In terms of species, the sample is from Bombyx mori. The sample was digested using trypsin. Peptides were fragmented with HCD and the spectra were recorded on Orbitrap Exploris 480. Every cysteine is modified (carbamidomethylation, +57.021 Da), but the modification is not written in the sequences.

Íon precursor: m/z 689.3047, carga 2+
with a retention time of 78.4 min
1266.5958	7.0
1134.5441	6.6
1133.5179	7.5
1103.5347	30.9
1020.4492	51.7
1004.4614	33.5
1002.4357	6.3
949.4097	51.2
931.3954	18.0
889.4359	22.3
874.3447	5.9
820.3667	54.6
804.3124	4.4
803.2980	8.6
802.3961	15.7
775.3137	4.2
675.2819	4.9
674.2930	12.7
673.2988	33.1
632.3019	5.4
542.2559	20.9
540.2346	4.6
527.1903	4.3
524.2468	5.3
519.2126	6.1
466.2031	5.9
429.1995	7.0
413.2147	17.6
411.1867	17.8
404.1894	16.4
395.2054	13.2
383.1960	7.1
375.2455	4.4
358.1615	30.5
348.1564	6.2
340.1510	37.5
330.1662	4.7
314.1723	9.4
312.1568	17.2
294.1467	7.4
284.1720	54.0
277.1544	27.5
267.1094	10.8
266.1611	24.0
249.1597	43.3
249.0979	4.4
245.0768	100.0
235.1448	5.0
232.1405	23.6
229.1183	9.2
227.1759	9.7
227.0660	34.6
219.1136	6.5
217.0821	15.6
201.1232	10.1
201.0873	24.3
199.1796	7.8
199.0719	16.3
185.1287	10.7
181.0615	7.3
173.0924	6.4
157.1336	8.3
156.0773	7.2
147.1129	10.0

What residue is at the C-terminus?
Lysine [K].

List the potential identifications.
EDLAEFMEEHK 99%

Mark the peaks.
y1+ 147.1129 | y2+ 284.1720 | y3+ 413.2147 | y4+ 542.2559 | y5+ 673.2988 | y6+ 820.3667 | y7+ 949.4097 | y8+ 1020.4492 | b2+ 245.0768 | b3+ 358.1615 | b4+ 429.1995 | y2-H2O+ 266.1611 | y3-H2O+ 395.2054 | y4-H2O+ 524.2468 | y7-H2O+ 931.3954 | y7-H2O++ 466.2031 | y8-H2O+ 1002.4357 | b2-H2O+ 227.0660 | b3-H2O+ 340.1510 | b4-H2O+ 411.1867 | b5-H2O+ 540.2346 | a2+ 217.0821 | a3+ 330.1662 | internal LA-CO 157.1336 | internal AE-CO 173.0924 | internal LA 185.1287 | internal AE 201.0873 | internal DL-CO 201.1232 | internal DL 229.1183 | internal EH-H2O 249.0979 | internal EH 267.1094 | internal LAE 314.1723 | internal AEF 348.1564 | internal MEEH 527.1903

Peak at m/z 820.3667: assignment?
That's y6+ at m/z 820.3667, in other words the last 6 residues (FMEEHK), charge 1+.

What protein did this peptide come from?
Heat shock protein 83 (Hsp83, Q9BLC5), residues 187 to 197; the same sequence is also encoded elsewhere (other genes: 1).

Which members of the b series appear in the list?
b2, b3 and b4.